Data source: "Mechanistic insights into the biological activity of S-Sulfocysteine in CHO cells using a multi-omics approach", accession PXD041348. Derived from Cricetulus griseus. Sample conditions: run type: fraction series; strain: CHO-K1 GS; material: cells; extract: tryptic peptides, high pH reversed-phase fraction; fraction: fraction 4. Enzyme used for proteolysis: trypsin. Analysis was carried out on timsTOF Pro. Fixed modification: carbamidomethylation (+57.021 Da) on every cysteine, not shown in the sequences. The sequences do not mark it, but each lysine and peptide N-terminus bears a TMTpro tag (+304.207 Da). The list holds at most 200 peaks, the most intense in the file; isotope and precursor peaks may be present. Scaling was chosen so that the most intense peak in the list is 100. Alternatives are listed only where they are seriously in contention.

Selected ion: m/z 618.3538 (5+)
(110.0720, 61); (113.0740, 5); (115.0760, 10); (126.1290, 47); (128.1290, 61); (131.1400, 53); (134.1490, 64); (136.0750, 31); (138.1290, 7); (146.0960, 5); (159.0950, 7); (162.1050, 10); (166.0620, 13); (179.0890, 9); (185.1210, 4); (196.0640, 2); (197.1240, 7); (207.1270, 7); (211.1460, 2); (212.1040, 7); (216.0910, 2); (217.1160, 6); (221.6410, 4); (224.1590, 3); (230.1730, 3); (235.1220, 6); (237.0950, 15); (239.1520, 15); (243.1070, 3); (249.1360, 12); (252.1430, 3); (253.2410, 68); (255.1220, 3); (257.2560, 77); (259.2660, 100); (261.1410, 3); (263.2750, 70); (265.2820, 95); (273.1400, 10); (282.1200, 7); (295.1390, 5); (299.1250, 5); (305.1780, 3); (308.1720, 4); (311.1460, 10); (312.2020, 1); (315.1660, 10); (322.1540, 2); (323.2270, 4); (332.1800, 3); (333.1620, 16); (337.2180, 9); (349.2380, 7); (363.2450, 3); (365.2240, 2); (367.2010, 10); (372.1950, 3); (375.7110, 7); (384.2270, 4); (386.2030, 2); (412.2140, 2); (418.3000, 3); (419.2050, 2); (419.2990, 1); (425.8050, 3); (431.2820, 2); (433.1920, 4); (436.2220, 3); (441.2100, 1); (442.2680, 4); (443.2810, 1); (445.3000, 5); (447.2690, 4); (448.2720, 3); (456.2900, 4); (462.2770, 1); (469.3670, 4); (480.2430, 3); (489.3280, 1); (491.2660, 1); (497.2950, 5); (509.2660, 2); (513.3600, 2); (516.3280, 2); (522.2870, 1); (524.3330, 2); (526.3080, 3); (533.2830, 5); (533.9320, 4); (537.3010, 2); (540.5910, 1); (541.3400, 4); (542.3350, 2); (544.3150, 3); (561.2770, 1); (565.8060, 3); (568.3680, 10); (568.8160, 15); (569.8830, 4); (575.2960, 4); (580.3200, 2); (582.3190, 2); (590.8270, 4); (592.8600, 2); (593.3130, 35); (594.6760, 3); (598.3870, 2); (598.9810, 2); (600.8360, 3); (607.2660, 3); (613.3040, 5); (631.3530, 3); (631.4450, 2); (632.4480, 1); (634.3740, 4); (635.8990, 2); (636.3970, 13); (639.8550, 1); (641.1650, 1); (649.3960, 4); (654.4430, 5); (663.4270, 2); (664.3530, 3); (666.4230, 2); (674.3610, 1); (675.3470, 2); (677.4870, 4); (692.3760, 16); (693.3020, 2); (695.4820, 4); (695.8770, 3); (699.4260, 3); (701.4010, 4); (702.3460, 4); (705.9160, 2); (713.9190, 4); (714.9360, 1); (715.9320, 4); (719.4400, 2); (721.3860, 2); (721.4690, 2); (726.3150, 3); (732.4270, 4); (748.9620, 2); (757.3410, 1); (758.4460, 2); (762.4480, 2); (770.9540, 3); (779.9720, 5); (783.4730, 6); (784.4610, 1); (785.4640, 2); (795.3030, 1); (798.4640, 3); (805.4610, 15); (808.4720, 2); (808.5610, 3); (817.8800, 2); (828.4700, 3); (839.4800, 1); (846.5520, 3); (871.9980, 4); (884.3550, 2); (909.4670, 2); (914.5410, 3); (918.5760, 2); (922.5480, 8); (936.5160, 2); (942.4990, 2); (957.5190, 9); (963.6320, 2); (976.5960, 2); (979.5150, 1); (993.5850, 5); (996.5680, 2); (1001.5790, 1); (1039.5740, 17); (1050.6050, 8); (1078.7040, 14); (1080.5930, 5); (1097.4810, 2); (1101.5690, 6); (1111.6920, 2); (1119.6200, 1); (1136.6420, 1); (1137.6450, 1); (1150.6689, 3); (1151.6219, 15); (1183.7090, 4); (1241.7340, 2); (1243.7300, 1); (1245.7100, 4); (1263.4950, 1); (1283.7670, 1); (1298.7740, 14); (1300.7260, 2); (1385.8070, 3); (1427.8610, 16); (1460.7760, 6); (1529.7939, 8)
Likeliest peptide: IKLDGYELPNSLPPHLVPPSHR
Estimated probability: 0.90
Chemical formula: C130[13C]14H229N33[15N]4O37
Theoretical neutral mass: 3086.7526 Da
Intensity explained: 31%
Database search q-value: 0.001
Precursor neutral mass: 3086.733 Da
Order taken from the database: L3-D4, E7-L8, P9-L12, P14-H15, P18-R22
Peak labels:
- 110.0720: Imm-H
- 126.1290: tag reporter
- 128.1290: tag reporter
- 131.1400: tag reporter
- 134.1490: tag reporter
- 136.0750: Imm-Y
- 315.1660: int NSL
- 412.2140: int LPNS
- 418.3000: b1
- 419.2990: b1 M+1
- 425.8050: b2^2+
- 447.2690: int PHLV
- 509.2660: int PNSLP
- 568.3680: b5^2+
- 568.8160: y10^2+
- 575.2960: y5-18
- 593.3130: y5
- 674.3610: y6-18
- 675.3470: y6-17
- 692.3760: y6
- 705.9160: b7-17^2+
- 762.4480: b8-17^2+
- 770.9540: b8^2+
- 805.4610: y7
- 1039.5740: y9
- 1078.7040: b4
- 1136.6420: y10
- 1137.6450: y10 M+1
- 1298.7740: b6